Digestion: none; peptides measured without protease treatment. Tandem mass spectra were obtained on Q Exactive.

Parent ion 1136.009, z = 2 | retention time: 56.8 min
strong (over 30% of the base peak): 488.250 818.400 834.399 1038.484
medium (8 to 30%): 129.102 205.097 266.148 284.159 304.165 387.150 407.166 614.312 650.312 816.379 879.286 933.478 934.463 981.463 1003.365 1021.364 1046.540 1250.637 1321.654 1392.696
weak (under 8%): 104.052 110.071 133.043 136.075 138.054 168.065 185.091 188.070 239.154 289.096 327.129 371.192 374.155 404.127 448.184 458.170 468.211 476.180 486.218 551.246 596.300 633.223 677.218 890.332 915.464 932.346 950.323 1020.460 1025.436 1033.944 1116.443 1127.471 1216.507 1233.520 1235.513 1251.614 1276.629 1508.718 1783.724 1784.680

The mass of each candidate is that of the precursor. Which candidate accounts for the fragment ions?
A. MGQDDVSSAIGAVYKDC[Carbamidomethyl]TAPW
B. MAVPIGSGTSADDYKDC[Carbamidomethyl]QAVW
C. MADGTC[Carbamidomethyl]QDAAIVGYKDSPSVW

C; MADGTC[Carbamidomethyl]QDAAIVGYKDSPSVW.

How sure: 0.99
Explained peaks:
| m/z | ion |
|---|---|
| 104.05 | immonium M |
| 133.04 | immonium C(cam) |
| 136.08 | immonium Y |
| 185.09 | internal SP |
| 205.10 | y1 |
| 266.15 | internal PSV-18 |
| 284.16 | internal PSV |
| 289.10 | internal C[Carbamidomethyl]Q |
| 304.17 | y2 |
| 371.19 | internal DAAI |
| 387.15 | internal DSPS |
| 448.18 | a5 |
| 458.17 | b5-18 |
| 476.18 | b5 |
| 488.25 | y4 |
| 818.40 | y7 |
| 879.29 | b8 |
| 950.32 | b9 |
| 981.46 | y8 |
| 1003.37 | b10-18 |
| 1020.46 | y9-18 |
| 1021.36 | b10 |
| 1025.44 | b20-17^2+ |
| 1033.94 | b20^2+ |
| 1038.48 | y9 |
| 1116.44 | b11-18 |
| 1127.47 | prec-17^2+ |
| 1216.51 | b12-17 |
| 1233.52 | b12 |
| 1250.64 | y11 |
| 1321.65 | y12 |
| 1392.70 | y13 |